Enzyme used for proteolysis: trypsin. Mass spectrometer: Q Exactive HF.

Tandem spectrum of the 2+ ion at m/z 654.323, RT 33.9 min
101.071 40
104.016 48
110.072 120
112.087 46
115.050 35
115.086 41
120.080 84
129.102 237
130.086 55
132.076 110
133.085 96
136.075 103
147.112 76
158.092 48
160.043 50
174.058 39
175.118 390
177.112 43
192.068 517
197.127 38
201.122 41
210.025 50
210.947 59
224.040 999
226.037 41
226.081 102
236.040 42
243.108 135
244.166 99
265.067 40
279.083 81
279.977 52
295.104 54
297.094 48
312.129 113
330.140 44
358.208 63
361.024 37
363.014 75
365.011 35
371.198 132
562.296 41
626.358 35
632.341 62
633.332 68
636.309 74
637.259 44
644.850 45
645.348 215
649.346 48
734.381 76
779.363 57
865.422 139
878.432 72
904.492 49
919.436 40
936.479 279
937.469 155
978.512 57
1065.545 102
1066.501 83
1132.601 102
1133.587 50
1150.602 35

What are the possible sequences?
1. NQSIMTAGFNPK (near certain, 99%)

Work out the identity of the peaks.
Imm-Q = 101.071 | Imm-F = 120.080 | y1-H2O+ = 129.102 | y1-NH3+ = 130.086 | y1+ = 147.112 | b2-NH3+ = 226.081 | b2+ = 243.108 | y2+ = 244.166 | b3-H2O+ = 312.129 | b3+ = 330.140 | y3+ = 358.208 | y5+ = 562.296 | y6+ = 633.332 | y7+ = 734.381 | y8+ = 865.422 | y9+ = 978.512 | y10+ = 1065.545

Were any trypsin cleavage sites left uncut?
Missed sites: 0.

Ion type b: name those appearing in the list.
b2 and b3.